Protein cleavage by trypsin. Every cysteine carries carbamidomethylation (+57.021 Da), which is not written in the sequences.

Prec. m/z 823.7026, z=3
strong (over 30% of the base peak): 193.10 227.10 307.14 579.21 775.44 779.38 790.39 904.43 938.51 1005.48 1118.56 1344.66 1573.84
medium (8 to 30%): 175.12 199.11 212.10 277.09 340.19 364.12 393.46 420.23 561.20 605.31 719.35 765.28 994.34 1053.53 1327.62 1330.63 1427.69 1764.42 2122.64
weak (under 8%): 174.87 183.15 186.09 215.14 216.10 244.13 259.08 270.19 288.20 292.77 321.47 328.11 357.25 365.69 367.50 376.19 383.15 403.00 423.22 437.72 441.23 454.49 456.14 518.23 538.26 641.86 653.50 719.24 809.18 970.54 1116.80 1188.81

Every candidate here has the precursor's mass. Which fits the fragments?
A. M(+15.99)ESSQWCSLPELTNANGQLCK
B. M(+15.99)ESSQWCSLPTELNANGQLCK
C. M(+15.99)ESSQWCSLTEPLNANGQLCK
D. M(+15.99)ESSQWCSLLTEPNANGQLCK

Option A, M(+15.99)ESSQWCSLPELTNANGQLCK. b and y ions matched in the spectrum: 13 for A, 11 for B, 11 for C and 11 for D.

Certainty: secure, 99%
Explained peaks: 307.14: y2, 420.23: y3, 605.31: y5, 719.35: y6, 790.39: y7, 904.43: y8, 1005.48: y9, 1118.56: y10, 1344.66: y12, 277.09: b2, 364.12: b3, 579.21: b5, 765.28: b6, 1327.62: y12-NH3, 259.08: b2-H2O, 561.20: b5-H2O, 994.34: b8-H2O, 186.09: internal NA, 199.11: internal PE-CO, 215.14: internal LT, 216.10: internal SQ, 227.10: internal PE, 340.19: internal LPE, 441.23: internal PELT